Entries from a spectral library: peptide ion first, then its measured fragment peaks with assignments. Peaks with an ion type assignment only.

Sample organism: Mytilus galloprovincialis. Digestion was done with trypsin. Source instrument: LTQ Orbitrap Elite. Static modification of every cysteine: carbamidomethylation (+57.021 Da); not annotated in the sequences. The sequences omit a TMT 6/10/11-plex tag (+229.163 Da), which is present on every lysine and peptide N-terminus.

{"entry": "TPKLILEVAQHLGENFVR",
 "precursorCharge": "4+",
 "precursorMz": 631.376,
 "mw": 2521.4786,
 "mz": [101.0707,102.0550,110.0712,120.0804,158.0931,175.1185,230.1700,243.1339,257.1614,301.1149,303.2224,331.2192,342.2028,448.1828,535.3002,562.8948,627.4149,664.3427,712.4702,721.3621,834.4456,923.6072,971.5050,1082.5366,1099.5614,1153.5728,1170.6068,1253.8182,1269.6583,1511.7900],
 "rel": [82,29,720,83,26,135,141,28,18,44,21,68,18,37,109,34,92,44,31,999,791,87,372,30,58,52,111,126,49,31],
 "assignment": ["imm. Q","imm. E","imm. H","imm. F","y_1-NH3","y_1","whole tag","int LE","y_2-NH3","int GEN","a_1","b_1","int LEV","int GENF","y_4","b_6^2","b_7^2","y_5","b_9^2","y_6","y_7","int PKLILE","y_8","y_9-NH3","y_9","y_10-NH3","y_10","b_7","y_11","y_13"]}
Match confidence: firm, 99%

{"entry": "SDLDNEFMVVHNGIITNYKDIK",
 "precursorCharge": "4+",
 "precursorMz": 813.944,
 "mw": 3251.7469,
 "mz": [102.0549,110.0713,120.0810,136.0757,172.0720,230.1704,237.1346,244.0924,252.1094,309.1307,376.2762,422.2132,432.2294,489.3599,545.3137,604.3870,660.3401,774.3839,811.9928,875.4321,903.4263,961.6405,1022.4944,1050.4951,1124.6973,1153.5427,1181.5330,1238.7494,1252.6019,1280.6040,1339.7952,1379.6692,1452.8887,1737.0166,1874.0807],
 "rel": [82,435,426,125,45,382,75,43,93,39,157,34,124,171,65,56,349,286,36,75,999,55,122,765,33,93,606,61,45,258,171,156,62,203,107],
 "assignment": ["imm. E","imm. H","imm. F","imm. Y","int NG","whole tag","int VH","int NE","int HN","int HNG","y_1","int HNGI","b_2","y_2","b_3","y_3","b_4","b_5","y_10^2","a_6","b_6","y_4","a_7","b_7","y_5","a_8","b_8","y_6","a_9","b_9","y_7","b_10","y_8","y_11","y_12"]}
Match confidence: firm, 99%

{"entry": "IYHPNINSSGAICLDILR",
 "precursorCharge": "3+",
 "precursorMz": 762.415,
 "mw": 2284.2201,
 "mz": [110.0715,133.0431,136.0757,175.1193,184.1082,200.1393,212.1033,228.1350,230.1705,235.1189,271.1783,274.1220,315.2599,325.1877,343.2548,389.1496,401.2870,478.3216,502.2352,506.3184,516.3157,612.3696,615.3823,629.3998,643.3776,772.3999,789.4285,854.4738,902.5118,973.5482,1030.5679,1117.6064,1204.6414,1300.6587,1301.6494,1318.6804,1431.7542,1545.7979],
 "rel": [424,29,64,192,127,43,282,48,468,33,28,37,124,46,395,126,293,105,67,788,77,32,341,56,999,27,259,95,165,135,238,319,438,55,99,541,180,88],
 "assignment": ["imm. H","imm. C(cam)","imm. Y","y_1","int PN-CO","int NI-CO","int PN","int NI","whole tag","int HP","y_2-NH3","int IC","a_1","int PNI","b_1","int CLD","y_3","a_2","int ICLD","b_2","y_4","y_5-NH3","a_3","y_5","b_3","y_6-NH3","y_6","b_5","y_7","y_8","y_9","y_10","y_11","y_12-H2O","y_12-NH3","y_12","y_13","y_14"]}
Match confidence: firm, 99%